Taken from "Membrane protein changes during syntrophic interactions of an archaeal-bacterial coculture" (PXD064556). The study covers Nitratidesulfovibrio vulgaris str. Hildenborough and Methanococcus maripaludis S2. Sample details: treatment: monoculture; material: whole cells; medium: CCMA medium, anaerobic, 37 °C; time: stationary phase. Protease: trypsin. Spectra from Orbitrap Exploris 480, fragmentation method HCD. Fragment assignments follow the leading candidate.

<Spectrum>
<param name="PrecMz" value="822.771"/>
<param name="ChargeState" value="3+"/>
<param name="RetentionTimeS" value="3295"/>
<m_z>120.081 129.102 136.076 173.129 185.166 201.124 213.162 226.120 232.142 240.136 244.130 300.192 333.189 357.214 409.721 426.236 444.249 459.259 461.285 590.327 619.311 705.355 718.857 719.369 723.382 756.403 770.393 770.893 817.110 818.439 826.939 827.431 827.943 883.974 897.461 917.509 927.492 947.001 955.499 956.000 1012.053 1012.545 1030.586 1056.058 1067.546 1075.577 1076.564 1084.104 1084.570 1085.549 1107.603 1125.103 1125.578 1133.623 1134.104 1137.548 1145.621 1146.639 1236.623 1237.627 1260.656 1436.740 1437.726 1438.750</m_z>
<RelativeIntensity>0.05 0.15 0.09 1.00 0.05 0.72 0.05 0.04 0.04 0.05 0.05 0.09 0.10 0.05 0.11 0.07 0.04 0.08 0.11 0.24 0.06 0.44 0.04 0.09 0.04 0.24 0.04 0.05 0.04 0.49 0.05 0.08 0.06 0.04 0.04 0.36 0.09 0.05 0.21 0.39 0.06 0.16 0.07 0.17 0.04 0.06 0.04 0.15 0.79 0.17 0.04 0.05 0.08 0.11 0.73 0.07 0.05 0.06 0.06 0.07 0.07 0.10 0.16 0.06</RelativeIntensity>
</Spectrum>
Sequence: not identified
Observed mass: 2465.291 Da